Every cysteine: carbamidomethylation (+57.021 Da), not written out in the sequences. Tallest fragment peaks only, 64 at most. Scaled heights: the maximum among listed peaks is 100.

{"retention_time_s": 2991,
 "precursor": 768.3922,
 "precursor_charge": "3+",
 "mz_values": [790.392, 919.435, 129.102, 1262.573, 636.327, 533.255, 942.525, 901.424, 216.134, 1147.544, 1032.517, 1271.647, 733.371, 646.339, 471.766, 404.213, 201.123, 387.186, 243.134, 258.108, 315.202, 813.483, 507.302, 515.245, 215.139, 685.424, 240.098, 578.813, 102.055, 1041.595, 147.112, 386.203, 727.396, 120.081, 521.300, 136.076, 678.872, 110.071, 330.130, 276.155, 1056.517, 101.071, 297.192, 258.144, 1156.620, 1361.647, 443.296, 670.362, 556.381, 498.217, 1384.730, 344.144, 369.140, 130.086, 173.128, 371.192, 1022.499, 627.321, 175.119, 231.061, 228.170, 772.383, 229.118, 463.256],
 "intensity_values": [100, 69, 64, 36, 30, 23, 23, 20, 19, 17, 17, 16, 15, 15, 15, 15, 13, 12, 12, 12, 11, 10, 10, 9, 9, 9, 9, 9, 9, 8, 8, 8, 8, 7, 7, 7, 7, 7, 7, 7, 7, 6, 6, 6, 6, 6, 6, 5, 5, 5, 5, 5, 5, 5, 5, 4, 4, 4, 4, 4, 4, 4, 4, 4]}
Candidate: SKVKLEQQ[+0.9840]VDDLEGSLEQEK 90%; else SKVKLEQ[+0.9840]QVDDLEGSLEQEK 10%
Formula: C97H163N25O39; Monoisotopic mass: 2302.1540 Da; Error: +0.3 ppm; Matched intensity: 91%; Backbone bonds with an ion: 18 of 19; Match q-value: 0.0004; Measured neutral mass: 2302.155 Da; Order not shown by the fragments: S1-K2
Ions assigned, taking the likeliest candidate:
- imm. Q, 101.071
- imm. E, 102.055
- y1-H2O, 129.102
- y1-NH3, 130.086
- y1, 147.112
- internal SL-CO, 173.128
- internal SL, 201.123
- internal LE-CO, 215.139
- b2, 216.134
- internal KV, 228.170
- internal Q[+0.9840]V, 229.118
- internal DD, 231.061
- internal EQ-H2O, 240.098
- internal LE, 243.134
- internal EQ, 258.108
- y2-H2O, 258.144
- y2, 276.155
- b3-H2O, 297.192
- b3, 315.202
- internal VDD, 330.130
- internal Q[+0.9840]VD, 344.144
- internal LEQ, 371.192
- y3-H2O, 386.203
- y3-NH3, 387.186
- y3, 404.213
- b4, 443.296
- b8-NH3++, 463.256
- b8++, 471.766
- y4-H2O, 515.245
- b9++, 521.300
- y4, 533.255
- b5, 556.381
- b10++, 578.813
- b11-H2O++, 627.321
- b11++, 636.327
- y5, 646.339
- b6, 685.424
- y6, 733.371
- y7-H2O, 772.383
- y7, 790.392
- b7, 813.483
- y8-H2O, 901.424
- y8, 919.435
- b8, 942.525
- y9, 1032.517
- b9, 1041.595
- y10, 1147.544
- b10, 1156.620
- y11, 1262.573
- b11, 1271.647
- y12, 1361.647
- b12, 1384.730

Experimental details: Organism of origin: Homo sapiens. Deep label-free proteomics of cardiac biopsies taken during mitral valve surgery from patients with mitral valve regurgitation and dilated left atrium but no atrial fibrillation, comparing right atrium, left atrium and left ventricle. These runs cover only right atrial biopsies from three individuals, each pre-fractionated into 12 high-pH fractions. Conditions of this sample: material: right atrium biopsy; clinical group: mitral valve regurgitation; fraction: 4. The sample was digested using trypsin. Instrument and fragmentation method: Q Exactive, HCD.